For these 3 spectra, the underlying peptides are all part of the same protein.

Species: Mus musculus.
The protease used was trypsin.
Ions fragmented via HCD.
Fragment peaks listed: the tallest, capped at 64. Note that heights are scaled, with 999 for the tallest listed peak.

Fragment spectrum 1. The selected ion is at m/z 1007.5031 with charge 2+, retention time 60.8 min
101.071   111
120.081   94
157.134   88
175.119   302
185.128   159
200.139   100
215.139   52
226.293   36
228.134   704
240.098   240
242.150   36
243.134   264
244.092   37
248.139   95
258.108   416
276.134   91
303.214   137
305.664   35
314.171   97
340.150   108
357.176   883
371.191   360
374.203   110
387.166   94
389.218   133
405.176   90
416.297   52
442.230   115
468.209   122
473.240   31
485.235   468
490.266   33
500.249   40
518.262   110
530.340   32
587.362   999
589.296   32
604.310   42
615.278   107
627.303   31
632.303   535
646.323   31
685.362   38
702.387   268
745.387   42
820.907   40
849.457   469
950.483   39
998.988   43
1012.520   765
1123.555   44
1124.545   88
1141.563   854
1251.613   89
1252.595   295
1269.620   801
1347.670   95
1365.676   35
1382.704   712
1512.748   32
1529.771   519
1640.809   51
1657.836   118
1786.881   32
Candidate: (+43.01)-ALEQFLQEYFDGNLKR
Estimated probability: 90%
Fragment ions: 101.07 = immonium Q | 120.08 = immonium F | 175.12 = y(1) | 200.14 = a(2) | 215.14 = internal LE-CO | 228.13 = b(2) | 240.10 = internal EQ-H2O | 242.15 = internal LQ | 243.13 = internal LE | 248.14 = internal QF-CO | 258.11 = internal EQ | 276.13 = internal QF | 303.21 = y(2) | 357.18 = b(3) | 371.19 = internal LEQ | 387.17 = internal EQF-H2O | 389.22 = internal QFL | 405.18 = internal EQF | 416.30 = y(3) | 468.21 = b(4)-NH3 | 485.24 = b(4) | 518.26 = internal LEQF | 530.34 = y(4) | 587.36 = y(5) | 604.31 = a(5) | 615.28 = b(5)-NH3 | 632.30 = b(5) | 685.36 = y(6)-NH3 | 702.39 = y(6) | 745.39 = b(6) | 820.91 = y(13)-NH3²⁺ | 849.46 = y(7) | 950.48 = y(15)²⁺ | 998.99 = p-NH3²⁺ | 1012.52 = y(8) | 1123.56 = y(9)-H2O | 1124.55 = y(9)-NH3 | 1141.56 = y(9) | 1251.61 = y(10)-H2O | 1252.60 = y(10)-NH3 | 1269.62 = y(10) | 1365.68 = y(11)-NH3 | 1382.70 = y(11) | 1512.75 = y(12)-NH3 | 1529.77 = y(12) | 1640.81 = y(13)-NH3 | 1657.84 = y(13) | 1786.88 = y(14)

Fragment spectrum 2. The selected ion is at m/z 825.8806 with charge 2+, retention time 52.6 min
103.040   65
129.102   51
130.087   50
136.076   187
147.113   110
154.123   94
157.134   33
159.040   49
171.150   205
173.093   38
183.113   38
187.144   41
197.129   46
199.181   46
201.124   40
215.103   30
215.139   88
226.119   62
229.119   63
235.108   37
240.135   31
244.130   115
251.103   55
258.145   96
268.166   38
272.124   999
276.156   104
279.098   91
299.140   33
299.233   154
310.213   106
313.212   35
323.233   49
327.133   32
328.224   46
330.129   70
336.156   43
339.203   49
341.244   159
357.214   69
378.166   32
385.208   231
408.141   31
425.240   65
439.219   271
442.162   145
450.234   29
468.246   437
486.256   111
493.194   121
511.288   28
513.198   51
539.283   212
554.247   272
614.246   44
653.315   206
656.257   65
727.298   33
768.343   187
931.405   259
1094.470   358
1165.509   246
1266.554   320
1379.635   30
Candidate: (+43.01)-DLLTAYYDVDYEK
Estimated probability: 90%
Fragment ions: 129.10 = y(1)-H2O | 130.09 = y(1)-NH3 | 136.08 = immonium Y | 147.11 = y(1) | 159.04 = b(1) | 173.09 = internal TA | 187.14 = internal LT-CO | 197.13 = internal LT-H2O | 215.10 = internal DV | 215.14 = internal LT | 235.11 = internal AY | 244.13 = a(2) | 251.10 = internal YD-CO | 258.15 = y(2)-H2O | 272.12 = b(2) | 276.16 = y(2) | 279.10 = internal YD | 299.14 = internal YY-CO | 310.21 = internal LLT-H2O | 327.13 = internal YY | 328.22 = internal LLT | 330.13 = internal DVD | 336.16 = internal TAY | 357.21 = a(3) | 378.17 = internal YDV | 385.21 = b(3) | 408.14 = internal DYE | 439.22 = y(3) | 442.16 = internal YYD | 468.25 = b(4)-H2O | 486.26 = b(4) | 493.19 = internal YDVD | 513.20 = internal AYYD | 539.28 = b(5)-H2O | 554.25 = y(4) | 653.32 = y(5) | 768.34 = y(6) | 931.41 = y(7) | 1094.47 = y(8) | 1165.51 = y(9) | 1266.55 = y(10) | 1379.64 = y(11)

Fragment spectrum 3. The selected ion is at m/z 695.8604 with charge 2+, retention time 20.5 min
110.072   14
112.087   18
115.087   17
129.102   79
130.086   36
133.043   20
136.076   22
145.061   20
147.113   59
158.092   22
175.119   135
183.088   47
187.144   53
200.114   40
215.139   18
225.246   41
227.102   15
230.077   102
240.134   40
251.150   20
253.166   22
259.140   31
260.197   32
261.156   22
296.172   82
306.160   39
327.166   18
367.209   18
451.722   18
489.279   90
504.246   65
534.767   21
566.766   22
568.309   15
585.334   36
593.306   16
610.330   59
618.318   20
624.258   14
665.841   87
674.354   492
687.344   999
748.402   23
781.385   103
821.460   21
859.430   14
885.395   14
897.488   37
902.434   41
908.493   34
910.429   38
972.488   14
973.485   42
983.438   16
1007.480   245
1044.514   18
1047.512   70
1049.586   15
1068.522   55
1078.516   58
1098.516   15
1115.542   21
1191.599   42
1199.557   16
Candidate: (+43.01)-RLAPEYEAAATR
Estimated probability: 90%
Fragment ions: 112.09 = immonium R-NH3 | 136.08 = immonium Y | 158.09 = y(1)-NH3 | 175.12 = y(1) | 200.11 = b(1) | 227.10 = internal PE | 259.14 = y(2)-NH3 | 296.17 = b(2)-NH3 | 367.21 = b(3)-NH3 | 451.72 = b(7)²⁺ | 489.28 = y(5) | 504.25 = y(9)²⁺ | 593.31 = b(5)-NH3 | 610.33 = b(5) | 618.32 = y(6) | 687.34 = p-NH3²⁺ | 781.39 = y(7) | 902.43 = b(7) | 910.43 = y(8) | 973.49 = b(8) | 1007.48 = y(9) | 1044.51 = b(9) | 1078.52 = y(10) | 1098.52 = b(10)-NH3 | 1115.54 = b(10) | 1191.60 = y(11) | 1199.56 = b(11)-NH3

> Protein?
Protein disulfide-isomerase A3 (Pdia3, P27773).

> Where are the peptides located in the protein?
RLAPEYEAAATR (62-73), DLLTAYYDVDYEK (259-271), ALEQFLQEYFDGNLKR (348-363).

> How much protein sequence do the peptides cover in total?
41 of 505 residues (8%).